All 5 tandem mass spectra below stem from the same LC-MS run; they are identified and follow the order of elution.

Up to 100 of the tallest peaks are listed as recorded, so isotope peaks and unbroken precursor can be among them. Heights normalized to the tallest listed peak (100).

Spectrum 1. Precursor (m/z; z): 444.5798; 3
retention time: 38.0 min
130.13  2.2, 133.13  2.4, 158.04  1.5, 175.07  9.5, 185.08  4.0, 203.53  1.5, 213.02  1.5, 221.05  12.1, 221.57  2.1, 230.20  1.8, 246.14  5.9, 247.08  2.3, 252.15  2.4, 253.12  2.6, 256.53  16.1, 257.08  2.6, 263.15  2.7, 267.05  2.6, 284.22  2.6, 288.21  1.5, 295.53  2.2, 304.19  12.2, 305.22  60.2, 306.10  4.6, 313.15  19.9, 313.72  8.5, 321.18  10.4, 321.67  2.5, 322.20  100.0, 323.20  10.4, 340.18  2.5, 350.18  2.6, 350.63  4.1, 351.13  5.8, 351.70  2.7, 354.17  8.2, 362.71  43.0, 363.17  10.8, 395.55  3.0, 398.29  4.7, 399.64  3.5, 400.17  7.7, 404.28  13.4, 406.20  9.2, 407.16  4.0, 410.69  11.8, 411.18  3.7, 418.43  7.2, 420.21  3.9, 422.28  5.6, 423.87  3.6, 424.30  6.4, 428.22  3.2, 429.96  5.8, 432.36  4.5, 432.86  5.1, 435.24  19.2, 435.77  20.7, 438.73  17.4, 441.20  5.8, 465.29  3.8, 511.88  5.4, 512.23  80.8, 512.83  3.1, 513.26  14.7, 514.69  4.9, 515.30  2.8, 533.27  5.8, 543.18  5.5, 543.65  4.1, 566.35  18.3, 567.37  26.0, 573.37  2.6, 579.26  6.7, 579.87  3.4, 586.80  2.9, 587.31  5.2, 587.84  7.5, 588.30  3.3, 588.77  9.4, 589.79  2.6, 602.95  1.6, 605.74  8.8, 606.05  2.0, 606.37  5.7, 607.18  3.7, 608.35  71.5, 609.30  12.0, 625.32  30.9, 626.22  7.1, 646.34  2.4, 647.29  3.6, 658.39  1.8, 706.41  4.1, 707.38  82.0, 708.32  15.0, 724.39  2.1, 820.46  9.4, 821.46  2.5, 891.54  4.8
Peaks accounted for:
175.07,y1
221.05,y3^2
256.53,y4^2
304.19,y2
313.15,y5^2
362.71,y6^2
406.20,b1
410.69,b5^2
420.21,y7^2
438.73,precursor-H2O^3
441.20,y3
465.29,a2
512.23,y4
579.26,b8^2
608.35,b3
609.30,b3 M+1
625.32,y5
626.22,y5 M+1
707.38,b4
708.32,b4 M+1
724.39,y6
820.46,b5
891.54,b6
Suggested sequence: [TMTpro]-TSDVIAHER (prob. 99%)
Molecular formula: C50[13C]7H95N15[15N]2O19; Monoisotopic mass: 1330.7166 Da; Explained intensity: 46%; Bonds covered: 8 of 8

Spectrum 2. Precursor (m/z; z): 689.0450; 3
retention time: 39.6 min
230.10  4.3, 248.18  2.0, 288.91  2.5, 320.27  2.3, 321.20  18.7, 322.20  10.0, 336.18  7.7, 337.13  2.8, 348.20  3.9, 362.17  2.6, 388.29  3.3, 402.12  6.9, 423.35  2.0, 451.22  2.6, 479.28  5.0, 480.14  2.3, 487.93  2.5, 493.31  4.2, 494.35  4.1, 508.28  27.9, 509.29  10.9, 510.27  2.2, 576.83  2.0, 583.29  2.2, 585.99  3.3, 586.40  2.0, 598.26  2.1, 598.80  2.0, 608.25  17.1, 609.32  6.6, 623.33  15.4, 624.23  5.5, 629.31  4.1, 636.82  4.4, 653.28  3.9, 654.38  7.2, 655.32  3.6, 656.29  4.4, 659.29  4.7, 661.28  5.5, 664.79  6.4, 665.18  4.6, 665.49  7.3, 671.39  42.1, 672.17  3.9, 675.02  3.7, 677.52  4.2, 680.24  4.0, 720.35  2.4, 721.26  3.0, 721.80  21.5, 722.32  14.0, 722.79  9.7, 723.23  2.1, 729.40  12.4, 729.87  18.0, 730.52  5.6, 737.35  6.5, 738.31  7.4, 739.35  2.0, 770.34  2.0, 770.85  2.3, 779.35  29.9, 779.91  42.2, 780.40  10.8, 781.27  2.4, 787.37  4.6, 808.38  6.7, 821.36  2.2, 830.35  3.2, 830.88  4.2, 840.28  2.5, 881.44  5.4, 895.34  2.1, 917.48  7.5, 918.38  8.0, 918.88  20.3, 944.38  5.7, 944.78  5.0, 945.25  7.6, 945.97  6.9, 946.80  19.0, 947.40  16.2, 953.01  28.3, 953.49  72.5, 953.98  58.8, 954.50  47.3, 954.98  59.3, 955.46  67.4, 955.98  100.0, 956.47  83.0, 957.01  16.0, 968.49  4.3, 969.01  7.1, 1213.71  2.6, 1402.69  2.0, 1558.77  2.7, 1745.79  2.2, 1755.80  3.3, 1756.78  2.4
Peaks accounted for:
451.22,y1
493.31,b2
508.28,y2
509.29,y2 M+1
585.99,y5^2
608.25,b3
609.32,b3 M+1
623.33,y3
624.23,y3 M+1
629.31,y6^2
721.80,b8^2
729.87,y8^2
737.35,b4
738.31,y4
739.35,y4 M+1
779.35,b9^2
808.38,b5
830.35,y10^2
895.34,b6
Suggested sequence: [TMTpro]-TSDEASK[TMTpro]DDGK[TMTpro] (prob. 90%)
Molecular formula: C68[13C]21H148N16[15N]6O32; Monoisotopic mass: 2064.1157 Da; Explained intensity: 16%; Bonds covered: 10 of 10

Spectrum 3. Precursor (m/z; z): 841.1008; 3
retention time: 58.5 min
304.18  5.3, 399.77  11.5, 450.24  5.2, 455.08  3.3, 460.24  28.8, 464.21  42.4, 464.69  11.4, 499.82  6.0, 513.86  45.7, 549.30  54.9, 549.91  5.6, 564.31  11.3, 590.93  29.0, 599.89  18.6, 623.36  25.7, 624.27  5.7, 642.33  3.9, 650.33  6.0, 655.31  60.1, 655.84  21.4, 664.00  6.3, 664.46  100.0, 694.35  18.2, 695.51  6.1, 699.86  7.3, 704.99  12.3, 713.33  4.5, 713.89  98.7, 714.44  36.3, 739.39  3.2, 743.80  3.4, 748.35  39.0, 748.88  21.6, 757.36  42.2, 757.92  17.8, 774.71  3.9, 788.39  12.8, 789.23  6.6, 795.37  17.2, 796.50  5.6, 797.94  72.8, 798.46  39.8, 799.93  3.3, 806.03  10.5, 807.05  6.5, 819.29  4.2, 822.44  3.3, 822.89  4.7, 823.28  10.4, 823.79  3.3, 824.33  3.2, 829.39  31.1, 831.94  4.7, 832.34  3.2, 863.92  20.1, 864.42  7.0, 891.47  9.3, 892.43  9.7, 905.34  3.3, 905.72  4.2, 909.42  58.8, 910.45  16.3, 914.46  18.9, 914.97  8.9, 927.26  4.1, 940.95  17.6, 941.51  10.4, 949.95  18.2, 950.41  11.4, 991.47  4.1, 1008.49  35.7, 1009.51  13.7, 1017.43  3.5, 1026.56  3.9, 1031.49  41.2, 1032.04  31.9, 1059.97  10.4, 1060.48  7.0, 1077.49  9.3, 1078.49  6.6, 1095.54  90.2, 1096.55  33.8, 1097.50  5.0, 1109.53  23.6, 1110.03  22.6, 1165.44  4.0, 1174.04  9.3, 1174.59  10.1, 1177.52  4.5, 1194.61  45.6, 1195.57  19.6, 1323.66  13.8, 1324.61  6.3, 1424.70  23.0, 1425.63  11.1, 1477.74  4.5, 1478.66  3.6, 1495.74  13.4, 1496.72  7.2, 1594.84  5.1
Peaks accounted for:
304.18,y2
399.77,b5^2
460.24,y4
464.21,b6^2
513.86,b7^2
549.30,b8^2
564.31,b3
599.89,b9^2
623.36,y5
624.27,y5 M+1
655.31,b10-H2O^2
664.46,b10^2
694.35,y6
695.51,y6 M+1
704.99,b11-H2O^2
713.89,b11^2
739.39,y14-H2O^2
748.35,y14^2
757.36,b12^2
795.37,y7
796.50,y7 M+1
797.94,y15^2
798.46,b5
863.92,b14^2
891.47,y8-H2O
892.43,y8-NH3
909.42,y8
910.45,y8 M+1
914.46,b15^2
940.95,b16-H2O^2
949.95,b16^2
991.47,y9-NH3
1008.49,y9
1009.51,y9 M+1
1026.56,b7
1031.49,b17^2
1059.97,b18^2
1077.49,y10-H2O
1095.54,y10
1096.55,y10 M+1
1109.53,b19^2
1174.59,b20^2
1194.61,y11
1195.57,y11 M+1
1323.66,y12
1324.61,y12 M+1
1424.70,y13
1425.63,y13 M+1
1477.74,y14-H2O
1478.66,y14-H2O M+1
1495.74,y14
1496.72,y14 M+1
Suggested sequence: [TMTpro]-TGTPHEVATEVSVNTAYGVER (prob. 99%)
Molecular formula: C102[13C]7H174N28[15N]2O38; Monoisotopic mass: 2520.2781 Da; Explained intensity: 75%; Bonds covered: 17 of 20

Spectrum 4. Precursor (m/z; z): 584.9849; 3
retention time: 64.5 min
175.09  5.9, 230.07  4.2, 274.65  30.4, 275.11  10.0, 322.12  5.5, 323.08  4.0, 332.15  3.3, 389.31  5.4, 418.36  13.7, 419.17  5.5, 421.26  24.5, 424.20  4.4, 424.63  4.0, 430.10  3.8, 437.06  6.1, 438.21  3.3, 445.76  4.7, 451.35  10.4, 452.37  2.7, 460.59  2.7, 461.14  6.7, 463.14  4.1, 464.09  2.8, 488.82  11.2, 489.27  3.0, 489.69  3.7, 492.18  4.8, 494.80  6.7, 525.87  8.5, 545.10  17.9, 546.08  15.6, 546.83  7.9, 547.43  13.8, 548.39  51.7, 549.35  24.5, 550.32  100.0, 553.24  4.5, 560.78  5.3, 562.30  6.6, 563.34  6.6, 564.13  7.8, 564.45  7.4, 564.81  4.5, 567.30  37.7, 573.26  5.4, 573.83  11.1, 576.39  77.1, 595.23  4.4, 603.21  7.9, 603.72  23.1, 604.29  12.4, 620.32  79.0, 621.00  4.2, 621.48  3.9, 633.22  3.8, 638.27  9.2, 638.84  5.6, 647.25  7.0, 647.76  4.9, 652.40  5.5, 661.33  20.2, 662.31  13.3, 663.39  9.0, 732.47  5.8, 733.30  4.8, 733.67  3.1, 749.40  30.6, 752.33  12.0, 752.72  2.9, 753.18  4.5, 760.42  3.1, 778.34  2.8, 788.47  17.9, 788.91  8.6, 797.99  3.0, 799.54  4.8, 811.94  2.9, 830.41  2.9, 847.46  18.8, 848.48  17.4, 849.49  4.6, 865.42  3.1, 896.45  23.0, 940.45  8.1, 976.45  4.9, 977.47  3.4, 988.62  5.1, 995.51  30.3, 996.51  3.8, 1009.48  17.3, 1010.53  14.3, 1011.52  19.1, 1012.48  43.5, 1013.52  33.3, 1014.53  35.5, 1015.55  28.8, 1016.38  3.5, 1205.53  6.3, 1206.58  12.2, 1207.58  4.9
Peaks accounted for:
274.65,y2^2
389.31,y4^2
451.35,y1
452.37,y1 M+1
488.82,b5^2
548.39,y2
549.35,y2 M+1
603.72,b7^2
661.33,b3
847.46,b4
976.45,b5
977.47,b5 M+1
1205.53,b7
Suggested sequence: [TMTpro]-NLEWENDPK[TMTpro] (prob. 90%)
Molecular formula: C66[13C]14H123N15[15N]4O24; Monoisotopic mass: 1751.9339 Da; Explained intensity: 17%; Bonds covered: 5 of 8

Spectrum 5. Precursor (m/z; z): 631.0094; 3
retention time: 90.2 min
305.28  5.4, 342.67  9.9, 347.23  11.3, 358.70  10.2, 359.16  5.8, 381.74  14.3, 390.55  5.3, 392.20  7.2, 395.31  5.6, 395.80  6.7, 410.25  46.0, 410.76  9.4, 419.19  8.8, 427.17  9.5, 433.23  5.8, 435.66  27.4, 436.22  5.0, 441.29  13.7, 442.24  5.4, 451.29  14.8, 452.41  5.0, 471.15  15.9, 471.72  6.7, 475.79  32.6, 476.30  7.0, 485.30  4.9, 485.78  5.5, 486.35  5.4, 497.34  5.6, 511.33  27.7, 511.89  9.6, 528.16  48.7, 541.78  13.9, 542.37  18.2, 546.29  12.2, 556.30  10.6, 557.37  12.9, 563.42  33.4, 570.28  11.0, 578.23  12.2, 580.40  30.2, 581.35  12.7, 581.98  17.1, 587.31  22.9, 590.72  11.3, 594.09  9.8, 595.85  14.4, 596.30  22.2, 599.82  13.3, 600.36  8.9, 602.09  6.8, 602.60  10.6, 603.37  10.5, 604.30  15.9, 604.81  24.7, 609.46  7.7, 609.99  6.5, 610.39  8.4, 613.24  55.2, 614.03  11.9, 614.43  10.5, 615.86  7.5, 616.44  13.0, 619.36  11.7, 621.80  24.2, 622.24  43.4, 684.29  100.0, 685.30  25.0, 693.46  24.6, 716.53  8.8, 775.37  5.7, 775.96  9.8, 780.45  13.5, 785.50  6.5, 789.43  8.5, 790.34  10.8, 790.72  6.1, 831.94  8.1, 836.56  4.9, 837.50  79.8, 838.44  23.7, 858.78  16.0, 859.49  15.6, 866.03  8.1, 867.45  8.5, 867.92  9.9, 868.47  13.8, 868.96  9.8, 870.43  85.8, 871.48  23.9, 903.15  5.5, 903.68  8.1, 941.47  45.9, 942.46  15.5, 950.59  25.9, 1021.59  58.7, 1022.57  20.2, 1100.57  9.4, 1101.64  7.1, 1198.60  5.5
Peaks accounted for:
342.67,y6^2
433.23,b2
435.66,y7^2
441.29,y3
442.24,y3 M+1
471.15,y8^2
475.79,b7^2
511.33,b8^2 or y4-NH3
528.16,y4 or y9^2
556.30,y10^2
580.40,b3
581.35,b3 M+1
599.82,y11^2
604.81,b9^2
684.29,y6
685.30,y6 M+1
693.46,b4
780.45,b5
785.50,b13-H2O^2
837.50,b6
838.44,b6 M+1
870.43,y7
871.48,y7 M+1
941.47,y8
942.46,y8 M+1
950.59,b7
1021.59,b8
1022.57,b8 M+1
1198.60,y11
Suggested sequence: [TMTpro]-AGFLSGLAWGVSHER (prob. 99%)
Molecular formula: C80[13C]7H132N22[15N]2O23; Monoisotopic mass: 1890.0073 Da; Explained intensity: 49%; Bonds covered: 9 of 14

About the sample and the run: Organism(s): Streptomyces formicae. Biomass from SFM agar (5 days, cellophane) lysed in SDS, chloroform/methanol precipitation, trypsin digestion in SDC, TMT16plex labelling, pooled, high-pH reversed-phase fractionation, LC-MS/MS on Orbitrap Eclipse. Sample conditions: material: whole-cell biomass; medium: SFM agar; time: 5 days growth. The peptides result from digestion with trypsin. Run on Orbitrap Eclipse, fragmented with CID. MS2 resolution: low (0.5 m/z tolerance).